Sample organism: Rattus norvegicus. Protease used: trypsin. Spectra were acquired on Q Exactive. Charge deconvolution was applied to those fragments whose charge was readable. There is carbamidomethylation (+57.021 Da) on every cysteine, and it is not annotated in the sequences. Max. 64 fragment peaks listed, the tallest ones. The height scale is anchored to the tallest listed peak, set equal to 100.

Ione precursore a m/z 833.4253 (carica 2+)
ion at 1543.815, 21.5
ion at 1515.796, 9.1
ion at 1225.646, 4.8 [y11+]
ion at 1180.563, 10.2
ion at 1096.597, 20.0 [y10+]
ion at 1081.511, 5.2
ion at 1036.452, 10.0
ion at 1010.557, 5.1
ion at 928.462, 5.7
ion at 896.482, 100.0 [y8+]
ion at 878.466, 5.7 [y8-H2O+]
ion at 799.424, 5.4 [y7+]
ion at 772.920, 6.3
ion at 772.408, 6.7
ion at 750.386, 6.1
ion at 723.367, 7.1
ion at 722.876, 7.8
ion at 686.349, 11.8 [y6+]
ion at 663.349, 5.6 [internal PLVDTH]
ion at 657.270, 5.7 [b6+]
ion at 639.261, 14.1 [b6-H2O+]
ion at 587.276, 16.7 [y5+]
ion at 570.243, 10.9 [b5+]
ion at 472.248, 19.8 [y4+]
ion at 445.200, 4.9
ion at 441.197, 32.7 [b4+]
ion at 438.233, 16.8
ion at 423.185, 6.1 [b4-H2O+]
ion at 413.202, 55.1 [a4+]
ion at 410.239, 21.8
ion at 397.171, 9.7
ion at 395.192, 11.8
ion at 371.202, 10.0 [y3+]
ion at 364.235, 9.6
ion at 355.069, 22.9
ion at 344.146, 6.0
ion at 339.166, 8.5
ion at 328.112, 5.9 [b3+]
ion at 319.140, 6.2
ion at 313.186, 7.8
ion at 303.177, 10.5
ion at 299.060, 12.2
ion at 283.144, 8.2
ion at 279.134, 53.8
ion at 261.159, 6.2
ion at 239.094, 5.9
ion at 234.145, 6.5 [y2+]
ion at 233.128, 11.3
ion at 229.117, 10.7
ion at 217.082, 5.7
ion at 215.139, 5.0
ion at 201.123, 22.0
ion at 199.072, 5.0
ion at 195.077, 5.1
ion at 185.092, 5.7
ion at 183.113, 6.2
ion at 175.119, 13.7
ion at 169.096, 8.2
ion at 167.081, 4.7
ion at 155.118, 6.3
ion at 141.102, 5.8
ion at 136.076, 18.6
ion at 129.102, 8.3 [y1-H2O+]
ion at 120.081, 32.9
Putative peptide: ETN[Ammonia-loss]LESLPLVDTHSK
How sure: 35%